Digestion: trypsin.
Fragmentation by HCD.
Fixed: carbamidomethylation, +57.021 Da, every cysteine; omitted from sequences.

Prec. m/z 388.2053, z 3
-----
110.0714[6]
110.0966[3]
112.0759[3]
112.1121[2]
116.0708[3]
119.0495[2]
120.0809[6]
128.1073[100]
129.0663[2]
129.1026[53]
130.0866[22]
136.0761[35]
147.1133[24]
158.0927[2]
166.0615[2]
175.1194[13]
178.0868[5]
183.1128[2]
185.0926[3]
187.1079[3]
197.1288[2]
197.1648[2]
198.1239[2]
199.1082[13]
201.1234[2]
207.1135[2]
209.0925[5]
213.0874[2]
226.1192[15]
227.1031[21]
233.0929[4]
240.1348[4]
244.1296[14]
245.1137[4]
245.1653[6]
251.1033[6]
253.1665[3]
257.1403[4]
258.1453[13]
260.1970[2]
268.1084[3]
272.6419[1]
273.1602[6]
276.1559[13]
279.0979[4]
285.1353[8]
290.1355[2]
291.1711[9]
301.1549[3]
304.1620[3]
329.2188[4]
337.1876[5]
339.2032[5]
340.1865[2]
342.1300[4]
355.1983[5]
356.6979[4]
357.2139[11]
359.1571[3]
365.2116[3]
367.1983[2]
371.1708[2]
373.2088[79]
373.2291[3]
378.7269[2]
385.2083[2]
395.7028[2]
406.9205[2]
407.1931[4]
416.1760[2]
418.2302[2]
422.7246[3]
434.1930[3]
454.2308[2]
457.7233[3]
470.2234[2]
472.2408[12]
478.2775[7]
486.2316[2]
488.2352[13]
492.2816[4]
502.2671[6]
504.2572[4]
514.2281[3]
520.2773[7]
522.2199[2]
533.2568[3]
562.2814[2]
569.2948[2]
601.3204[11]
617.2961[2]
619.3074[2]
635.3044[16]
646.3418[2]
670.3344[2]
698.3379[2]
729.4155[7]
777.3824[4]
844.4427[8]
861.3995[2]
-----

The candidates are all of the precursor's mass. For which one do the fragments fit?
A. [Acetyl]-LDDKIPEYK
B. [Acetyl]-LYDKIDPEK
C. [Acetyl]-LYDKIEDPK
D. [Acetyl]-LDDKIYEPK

Choice B, [Acetyl]-LYDKIDPEK.

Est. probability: 99%
Peak labels: y1 (147.11), y2 (276.16), y3 (373.21), y3++ (187.11), y4 (488.24), y5 (601.32), y6 (729.42), y6++ (365.21), y7 (844.44), y7++ (422.72), y8++ (504.26), b3 (434.19), b6++ (395.70), y1-H2O (129.10), y1-NH3 (130.09), y2-H2O (258.15), y3-H2O (355.20), y4-H2O (470.22), y6-NH3++ (356.70), b2-H2O (301.15), b4-H2O++ (272.64), a1 (128.11), a2 (291.17), DP-CO internal (185.09), PE-CO internal (199.11), PE-H2O internal (209.09), DP internal (213.09), PE internal (227.10), DK internal (244.13), YD-CO internal (251.10), YD internal (279.10), DPE internal (342.13), DKI internal (357.21), YDK internal (407.19), DKID internal (472.24), YDKI internal (520.28), Imm-Y (136.08)